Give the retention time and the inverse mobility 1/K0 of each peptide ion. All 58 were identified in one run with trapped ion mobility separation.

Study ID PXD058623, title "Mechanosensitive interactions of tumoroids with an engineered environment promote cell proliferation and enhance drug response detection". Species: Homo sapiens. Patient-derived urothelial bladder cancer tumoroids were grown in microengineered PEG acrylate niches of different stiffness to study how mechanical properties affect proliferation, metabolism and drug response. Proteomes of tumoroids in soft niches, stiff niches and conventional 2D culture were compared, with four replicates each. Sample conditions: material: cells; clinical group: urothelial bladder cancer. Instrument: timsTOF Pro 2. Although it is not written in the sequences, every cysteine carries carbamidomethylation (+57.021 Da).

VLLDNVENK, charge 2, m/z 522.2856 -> 1/K0 0.835, RT 17.6 min
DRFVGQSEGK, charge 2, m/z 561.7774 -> 1/K0 0.826, RT 7.5 min
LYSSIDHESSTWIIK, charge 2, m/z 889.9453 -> 1/K0 1.107, RT 28.8 min
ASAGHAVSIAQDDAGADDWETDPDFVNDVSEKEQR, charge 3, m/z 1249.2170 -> 1/K0 1.127, RT 29.2 min
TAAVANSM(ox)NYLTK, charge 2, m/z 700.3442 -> 1/K0 0.943, RT 15.5 min
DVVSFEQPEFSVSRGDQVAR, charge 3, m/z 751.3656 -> 1/K0 0.948, RT 29.7 min
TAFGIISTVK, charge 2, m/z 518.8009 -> 1/K0 0.845, RT 29.7 min
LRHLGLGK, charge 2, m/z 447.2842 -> 1/K0 0.779, RT 9.3 min
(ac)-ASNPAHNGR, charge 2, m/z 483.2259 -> 1/K0 0.787, RT 13.2 min
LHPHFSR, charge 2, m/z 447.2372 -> 1/K0 0.777, RT 7.4 min
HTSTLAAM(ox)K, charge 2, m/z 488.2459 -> 1/K0 0.790, RT 5.3 min
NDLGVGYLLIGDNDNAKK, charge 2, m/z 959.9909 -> 1/K0 1.177, RT 32.7 min
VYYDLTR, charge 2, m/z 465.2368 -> 1/K0 0.787, RT 18.7 min
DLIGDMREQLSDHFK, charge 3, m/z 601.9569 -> 1/K0 0.816, RT 36.7 min
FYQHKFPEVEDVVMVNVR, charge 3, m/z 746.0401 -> 1/K0 0.980, RT 31.7 min
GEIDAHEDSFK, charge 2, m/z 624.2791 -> 1/K0 0.882, RT 11.8 min
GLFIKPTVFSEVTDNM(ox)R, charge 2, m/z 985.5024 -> 1/K0 1.137, RT 33.3 min
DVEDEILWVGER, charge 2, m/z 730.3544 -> 1/K0 0.951, RT 37.2 min
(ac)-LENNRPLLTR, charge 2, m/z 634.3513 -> 1/K0 0.922, RT 26.3 min
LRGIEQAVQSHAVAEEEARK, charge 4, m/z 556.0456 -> 1/K0 0.802, RT 16.7 min
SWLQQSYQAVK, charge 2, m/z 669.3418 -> 1/K0 0.928, RT 26.5 min
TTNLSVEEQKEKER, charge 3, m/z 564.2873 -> 1/K0 0.807, RT 7.6 min
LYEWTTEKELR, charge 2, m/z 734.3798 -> 1/K0 1.001, RT 22.2 min
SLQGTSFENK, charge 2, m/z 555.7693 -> 1/K0 0.835, RT 12.8 min
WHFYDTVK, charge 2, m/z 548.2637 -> 1/K0 0.863, RT 23.1 min
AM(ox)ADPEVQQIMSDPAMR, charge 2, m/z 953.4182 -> 1/K0 1.092, RT 29.7 min
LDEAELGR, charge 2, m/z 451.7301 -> 1/K0 0.761, RT 12.2 min
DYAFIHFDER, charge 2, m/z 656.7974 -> 1/K0 0.943, RT 31.3 min
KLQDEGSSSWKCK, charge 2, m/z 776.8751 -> 1/K0 1.003, RT 14.5 min
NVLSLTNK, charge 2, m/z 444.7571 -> 1/K0 0.761, RT 18.7 min
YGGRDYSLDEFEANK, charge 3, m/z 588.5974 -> 1/K0 0.805, RT 22.5 min
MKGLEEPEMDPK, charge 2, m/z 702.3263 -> 1/K0 0.966, RT 16.0 min
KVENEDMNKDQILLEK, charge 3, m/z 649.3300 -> 1/K0 0.829, RT 16.6 min
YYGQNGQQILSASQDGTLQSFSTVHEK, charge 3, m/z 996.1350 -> 1/K0 1.117, RT 29.7 min
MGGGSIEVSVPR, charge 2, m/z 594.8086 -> 1/K0 0.858, RT 22.4 min
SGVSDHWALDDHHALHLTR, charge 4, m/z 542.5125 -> 1/K0 0.815, RT 21.2 min
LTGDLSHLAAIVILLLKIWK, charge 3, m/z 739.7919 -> 1/K0 0.992, RT 42.4 min
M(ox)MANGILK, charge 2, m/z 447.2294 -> 1/K0 0.782, RT 16.1 min
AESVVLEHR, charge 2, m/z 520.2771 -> 1/K0 0.831, RT 10.4 min
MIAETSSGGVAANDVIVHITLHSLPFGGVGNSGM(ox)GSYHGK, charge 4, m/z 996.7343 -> 1/K0 1.143, RT 36.8 min
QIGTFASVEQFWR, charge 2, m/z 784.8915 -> 1/K0 1.002, RT 38.9 min
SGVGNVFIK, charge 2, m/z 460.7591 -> 1/K0 0.776, RT 22.8 min
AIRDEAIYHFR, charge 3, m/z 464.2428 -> 1/K0 0.762, RT 18.1 min
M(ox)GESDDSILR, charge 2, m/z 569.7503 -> 1/K0 0.839, RT 15.3 min
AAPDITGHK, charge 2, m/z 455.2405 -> 1/K0 0.760, RT 7.2 min
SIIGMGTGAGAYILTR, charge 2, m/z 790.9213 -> 1/K0 1.013, RT 35.3 min
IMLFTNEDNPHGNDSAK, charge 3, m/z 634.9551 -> 1/K0 0.879, RT 22.1 min
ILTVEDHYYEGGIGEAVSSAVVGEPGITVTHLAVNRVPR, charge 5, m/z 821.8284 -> 1/K0 1.018, RT 36.3 min
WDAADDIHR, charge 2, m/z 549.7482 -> 1/K0 0.834, RT 13.8 min
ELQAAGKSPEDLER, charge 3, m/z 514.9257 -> 1/K0 0.810, RT 13.0 min
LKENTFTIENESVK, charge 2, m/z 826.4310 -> 1/K0 1.034, RT 18.7 min
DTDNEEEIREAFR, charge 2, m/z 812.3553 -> 1/K0 1.019, RT 22.0 min
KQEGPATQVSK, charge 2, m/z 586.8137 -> 1/K0 0.831, RT 5.6 min
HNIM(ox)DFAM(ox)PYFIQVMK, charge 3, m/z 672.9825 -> 1/K0 0.903, RT 36.3 min
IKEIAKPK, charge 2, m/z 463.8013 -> 1/K0 0.795, RT 5.9 min
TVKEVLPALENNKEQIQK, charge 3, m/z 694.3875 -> 1/K0 0.831, RT 19.3 min
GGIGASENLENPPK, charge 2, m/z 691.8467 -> 1/K0 0.912, RT 15.6 min
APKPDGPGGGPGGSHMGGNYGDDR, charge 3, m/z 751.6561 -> 1/K0 0.841, RT 9.3 min